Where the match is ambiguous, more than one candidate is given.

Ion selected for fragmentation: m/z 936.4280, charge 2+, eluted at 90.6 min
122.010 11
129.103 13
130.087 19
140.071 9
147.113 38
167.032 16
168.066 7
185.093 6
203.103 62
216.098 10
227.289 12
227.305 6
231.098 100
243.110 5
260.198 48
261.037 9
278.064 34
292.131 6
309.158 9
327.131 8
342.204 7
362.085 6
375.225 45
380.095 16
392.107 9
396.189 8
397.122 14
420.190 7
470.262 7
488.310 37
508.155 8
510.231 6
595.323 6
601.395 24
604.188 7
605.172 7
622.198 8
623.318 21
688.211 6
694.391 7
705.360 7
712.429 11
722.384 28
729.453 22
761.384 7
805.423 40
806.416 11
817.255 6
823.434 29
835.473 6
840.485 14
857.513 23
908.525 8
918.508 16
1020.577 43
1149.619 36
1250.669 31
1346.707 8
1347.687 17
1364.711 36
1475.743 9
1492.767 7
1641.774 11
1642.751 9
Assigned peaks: 147.113 y1; 260.198 y2; 375.225 y3; 488.310 y4; 601.395 y5; 729.453 y6; 857.513 y7; 1020.577 y8; 1149.619 y9; 1250.669 y10; 1364.711 y11; 1492.767 y12; 1641.774 y13; 231.098 b2; 380.095 b3; 508.155 b4; 622.198 b5; 129.103 y1-18; 130.087 y1-17; 712.429 y6-17; 840.485 y7-17; 1346.707 y11-18; 1347.687 y11-17; 1475.743 y12-17; 362.085 b3-18; 604.188 b5-18; 605.172 b5-17; 203.103 a2; 216.098 int. NT; 243.110 int. QN; 278.064 int. C[+45.9877]Q; 292.131 int. YQ; 342.204 int. LLD; 392.107 int. C[+45.9877]QN; 420.190 int. YQQ; 470.262 int. QLLD
Possible identities:
#1 TEC[+45.9877]QNTEYQQLLDIK (prob. 99%)
Calculated mass: 1870.8441 Da
Bonds covered: 13 of 14
Stretches of unproven order: T1-E2

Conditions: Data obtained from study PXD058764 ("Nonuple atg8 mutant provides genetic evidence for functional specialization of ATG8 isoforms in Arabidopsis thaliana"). Taxon: Arabidopsis thaliana. Recorded for this sample: strain: Col-0; material: seedlings, 7-day-old; extract: streptavidin pull-down of biotinylated proteins, on-bead trypsin digest. Proteins were cut into peptides with trypsin. Acquisition details: instrument Orbitrap Exploris 480, fragmentation HCD.